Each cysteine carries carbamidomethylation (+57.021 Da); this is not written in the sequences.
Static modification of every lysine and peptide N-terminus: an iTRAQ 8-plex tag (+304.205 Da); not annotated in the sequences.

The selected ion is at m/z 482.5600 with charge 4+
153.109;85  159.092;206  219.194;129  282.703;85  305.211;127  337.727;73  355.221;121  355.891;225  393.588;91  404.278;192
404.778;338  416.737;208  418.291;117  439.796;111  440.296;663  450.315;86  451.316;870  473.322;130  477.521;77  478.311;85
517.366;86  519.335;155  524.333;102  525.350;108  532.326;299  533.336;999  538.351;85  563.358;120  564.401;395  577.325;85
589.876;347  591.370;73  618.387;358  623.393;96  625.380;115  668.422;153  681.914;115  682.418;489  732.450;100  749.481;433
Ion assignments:
* 533.34 = b4^2+
* 451.32 = y1
* 440.30 = b3^2+
* 682.42 = b7^2+
* 749.48 = y4
* 564.40 = y2
* 618.39 = b6^2+
* 589.88 = b5^2+
* 404.78 = b2^2+
* 159.09 = imm W
* 305.21 = cleaved tag
* 524.33 = b4-H2O^2+
* 732.45 = y4-NH3
* 282.70 = y2^2+
Putative IDs:
#1 AKAWIGQLK | 0.99
PTMs: only the fixed ones
Molecular formula: C69[13C]21H151N22[15N]3O20
Precursor mass error: -3.8 ppm
Explained intensity: 63%
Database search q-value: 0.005
Protein: Flavodoxin-like domain-containing protein (PTTT1_LOCUS35102, A0A8J9X989)
Residues: 194-202
Taxon: Phaeodactylum tricornutum

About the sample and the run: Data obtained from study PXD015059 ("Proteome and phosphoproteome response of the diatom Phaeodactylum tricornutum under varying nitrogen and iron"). Taxon: Phaeodactylum tricornutum. Experimental condition: material: cells. The protease here was trypsin. Recorded on LTQ Orbitrap Velos.